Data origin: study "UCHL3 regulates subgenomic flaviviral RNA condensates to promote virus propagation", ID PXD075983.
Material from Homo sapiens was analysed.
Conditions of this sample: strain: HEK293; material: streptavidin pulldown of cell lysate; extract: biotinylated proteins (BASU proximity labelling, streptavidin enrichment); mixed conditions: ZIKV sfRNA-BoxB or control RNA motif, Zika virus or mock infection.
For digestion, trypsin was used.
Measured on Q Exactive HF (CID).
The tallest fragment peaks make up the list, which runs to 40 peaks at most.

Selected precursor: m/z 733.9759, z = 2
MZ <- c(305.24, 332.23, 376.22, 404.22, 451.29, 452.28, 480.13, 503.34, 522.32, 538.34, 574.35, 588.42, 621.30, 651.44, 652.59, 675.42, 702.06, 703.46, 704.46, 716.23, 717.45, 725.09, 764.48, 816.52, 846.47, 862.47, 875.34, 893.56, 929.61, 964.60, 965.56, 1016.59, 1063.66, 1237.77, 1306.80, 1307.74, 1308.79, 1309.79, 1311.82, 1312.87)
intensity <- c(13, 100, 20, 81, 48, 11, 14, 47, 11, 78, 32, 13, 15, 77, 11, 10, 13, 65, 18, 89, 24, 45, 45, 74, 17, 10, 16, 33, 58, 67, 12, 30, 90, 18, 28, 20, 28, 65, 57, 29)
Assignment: (tmtpro)-VVAEILSK(tmtpro) (very strong, 99%)
Modifications: a TMTpro tag on the N-terminus and a TMTpro tag on K8
Error: +0.5 ppm
Matched intensity: 36%
Protein's organism: Homo sapiens
Order not fixed by the main ion series: E4-I5
Peaks accounted for: 1063.66 y7+, 538.34 y2+, 651.44 y3+, 816.52 b5+, 964.60 y6+, 929.61 b6+, 503.34 b2+, 893.56 y5+, 1016.59 b7+